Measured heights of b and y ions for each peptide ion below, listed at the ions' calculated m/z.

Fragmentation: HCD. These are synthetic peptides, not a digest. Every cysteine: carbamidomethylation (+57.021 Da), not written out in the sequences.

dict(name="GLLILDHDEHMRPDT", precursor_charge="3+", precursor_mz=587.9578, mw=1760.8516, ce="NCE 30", msms=[(120.07,11,"y1"),(171.11,220,"b2"),(284.20,358,"b3"),(332.15,76,"y3"),(378.68,26,"y6++"),(397.28,49,"b4"),(443.20,31,"y7++"),(488.25,70,"y4"),(500.71,18,"y8++"),(510.36,4,"b5"),(569.24,388,"y9++"),(572.29,5,"b10++"),(619.29,100,"y5"),(626.75,363,"y10++"),(683.30,999,"y11++"),(739.84,802,"y12++"),(756.35,74,"y6"),(796.38,564,"y13++"),(877.48,19,"b8"),(885.39,59,"y7"),(1000.42,71,"y8"),(1006.52,5,"b9"),(1137.47,24,"y9"),(1252.50,29,"y10"),(1365.59,15,"y11")])

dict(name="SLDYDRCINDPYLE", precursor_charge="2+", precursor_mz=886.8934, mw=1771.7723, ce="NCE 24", msms=[(148.06,104,"y1"),(201.12,84,"b2"),(261.14,597,"y2"),(316.15,119,"b3"),(424.21,43,"y3"),(521.26,708,"y4"),(594.24,21,"b5"),(626.77,200,"b10++"),(636.29,149,"y5"),(675.29,276,"b11++"),(750.33,164,"y6"),(750.34,164,"b6"),(756.82,461,"b12++"),(786.84,25,"y12++"),(813.37,295,"b13++"),(843.38,31,"y13++"),(863.41,18,"y7"),(910.37,59,"b7"),(1023.45,269,"y8"),(1023.46,269,"b8"),(1137.50,336,"b9"),(1179.55,23,"y9"),(1252.53,999,"b10"),(1294.57,41,"y10"),(1349.58,34,"b11"),(1457.64,16,"y11"),(1512.64,400,"b12"),(1572.66,50,"y12"),(1625.73,16,"b13")])

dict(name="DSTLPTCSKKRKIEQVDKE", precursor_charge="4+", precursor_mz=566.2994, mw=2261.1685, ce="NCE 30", msms=[(148.06,239,"y1"),(203.07,67,"b2"),(276.16,49,"y2"),(304.11,43,"b3"),(391.18,9,"y3"),(417.20,9,"b4"),(490.25,9,"y4"),(514.25,9,"b5"),(583.65,31,"y14+++"),(616.00,999,"y15+++"),(653.69,188,"y16+++"),(663.01,14,"b17+++"),(687.38,116,"y17+++"),(716.39,24,"y18+++"),(744.43,16,"y12++"),(747.35,23,"y6"),(824.45,21,"y13++"),(874.97,23,"y14++"),(923.50,91,"y15++")])

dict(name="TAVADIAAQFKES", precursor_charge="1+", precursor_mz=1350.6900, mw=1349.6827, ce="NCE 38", msms=[(173.09,999,"b2"),(272.16,869,"b3"),(343.20,407,"b4"),(363.19,335,"y3"),(458.22,890,"b5"),(571.31,227,"b6"),(642.35,167,"b7")])

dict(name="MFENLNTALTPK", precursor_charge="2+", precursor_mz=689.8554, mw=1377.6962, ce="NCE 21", msms=[(147.11,26,"y1"),(244.17,917,"y2"),(279.12,811,"b2"),(345.21,914,"y3"),(408.16,332,"b3"),(458.30,113,"y4"),(486.28,9,"y9++"),(522.20,164,"b4"),(529.33,131,"y5"),(550.80,169,"y10++"),(624.34,392,"y11++"),(630.38,181,"y6"),(635.29,306,"b5"),(744.43,824,"y7"),(749.33,59,"b6"),(850.38,54,"b7"),(857.51,271,"y8"),(921.41,65,"b8"),(971.55,593,"y9"),(1034.50,246,"b9"),(1100.59,999,"y10"),(1135.55,249,"b10"),(1247.66,156,"y11")])

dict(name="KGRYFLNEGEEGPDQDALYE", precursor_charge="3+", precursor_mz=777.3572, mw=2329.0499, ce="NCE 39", msms=[(148.06,652,"y1"),(186.12,18,"b2"),(311.12,999,"y2"),(342.22,72,"b3"),(383.22,15,"b6++"),(424.21,11,"y3"),(440.25,26,"b7++"),(504.77,51,"b8++"),(505.29,58,"b4"),(533.28,83,"b9++"),(597.80,185,"b10++"),(652.36,87,"b5"),(662.32,115,"b11++"),(690.83,220,"b12++"),(739.36,26,"b13++"),(765.44,119,"b6"),(796.87,153,"b14++"),(860.90,43,"b15++"),(879.48,127,"b7"),(918.41,83,"b16++"),(953.93,22,"b17++"),(1008.53,131,"b8"),(1065.55,64,"b9"),(1194.59,134,"b10"),(1323.63,74,"b11"),(1380.65,49,"b12")])

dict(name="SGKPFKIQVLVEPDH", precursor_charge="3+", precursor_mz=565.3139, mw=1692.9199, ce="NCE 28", msms=[(145.06,18,"b2"),(156.08,295,"y1"),(271.10,31,"y2"),(273.16,142,"b3"),(298.64,7,"y5++"),(323.19,9,"b6++"),(355.18,21,"y6++"),(368.16,397,"y3"),(370.21,18,"b4"),(379.73,32,"b7++"),(443.76,47,"b8++"),(468.74,17,"y8++"),(493.30,131,"b9++"),(497.20,135,"y4"),(525.28,8,"y9++"),(549.84,141,"b10++"),(589.33,71,"y10++"),(596.27,241,"y5"),(599.37,61,"b11++"),(645.37,41,"b6"),(662.87,46,"y11++"),(663.89,74,"b12++"),(709.35,234,"y6"),(711.39,999,"y12++"),(758.46,41,"b7"),(769.93,50,"b14++"),(775.44,11,"y13++"),(808.42,132,"y7"),(886.51,25,"b8"),(936.48,47,"y8"),(985.58,29,"b9"),(1049.56,40,"y9"),(1098.67,14,"b10"),(1177.66,17,"y10"),(1197.74,11,"b11")])

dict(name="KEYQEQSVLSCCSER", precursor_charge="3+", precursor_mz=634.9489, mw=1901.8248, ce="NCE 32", msms=[(175.12,124,"y1"),(258.14,34,"b2"),(275.14,13,"b4++"),(276.12,8,"y4++"),(304.16,31,"y2"),(339.66,30,"b5++"),(356.13,73,"y5++"),(391.19,92,"y3"),(399.65,62,"y6++"),(403.69,29,"b6++"),(421.21,28,"b3"),(447.20,99,"b7++"),(456.19,38,"y7++"),(505.72,7,"y8++"),(549.27,66,"b4"),(551.22,257,"y4"),(678.31,105,"b5"),(711.25,342,"y5"),(798.29,999,"y6"),(806.37,96,"b6"),(893.40,256,"b7"),(911.37,714,"y7"),(992.47,213,"b8"),(1010.44,76,"y8"),(1097.47,82,"y9"),(1105.55,32,"b9")])

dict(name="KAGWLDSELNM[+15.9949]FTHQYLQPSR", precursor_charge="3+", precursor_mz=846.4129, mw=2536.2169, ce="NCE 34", msms=[(175.12,658,"y1"),(200.14,155,"b2"),(257.16,86,"b3"),(262.15,48,"y2"),(359.20,999,"y3"),(443.24,151,"b4"),(487.26,327,"y4"),(514.77,268,"y8++"),(556.32,72,"b5"),(565.29,57,"y9++"),(600.35,328,"y5"),(638.83,79,"y10++"),(671.35,167,"b6"),(712.34,64,"y11++"),(758.38,88,"b7"),(763.41,716,"y6"),(769.36,57,"y12++"),(823.89,70,"b14++"),(887.43,153,"b8"),(890.43,54,"y14++"),(891.47,692,"y7"),(933.94,126,"y15++"),(991.46,57,"y16++"),(1000.51,72,"b9"),(1028.53,512,"y8"),(1114.55,120,"b10"),(1129.57,344,"y9"),(1138.54,72,"b19++"),(1276.64,171,"y10")])

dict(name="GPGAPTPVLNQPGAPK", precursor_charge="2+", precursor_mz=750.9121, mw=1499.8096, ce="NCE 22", msms=[(147.11,33,"y1"),(155.08,39,"b2"),(212.10,69,"b3"),(244.17,199,"y2"),(283.14,728,"b4"),(380.19,50,"b5"),(469.28,158,"y5"),(481.24,235,"b6"),(510.80,234,"y10++"),(597.34,27,"y6"),(609.85,999,"y12++"),(645.36,73,"y13++"),(673.88,40,"y14++"),(677.36,40,"b8"),(711.38,54,"y7"),(722.40,43,"y15++"),(824.46,68,"y8"),(1020.58,321,"y10"),(1032.55,59,"b11"),(1121.63,41,"y11"),(1218.68,782,"y12"),(1257.66,107,"b14"),(1346.74,31,"y14")])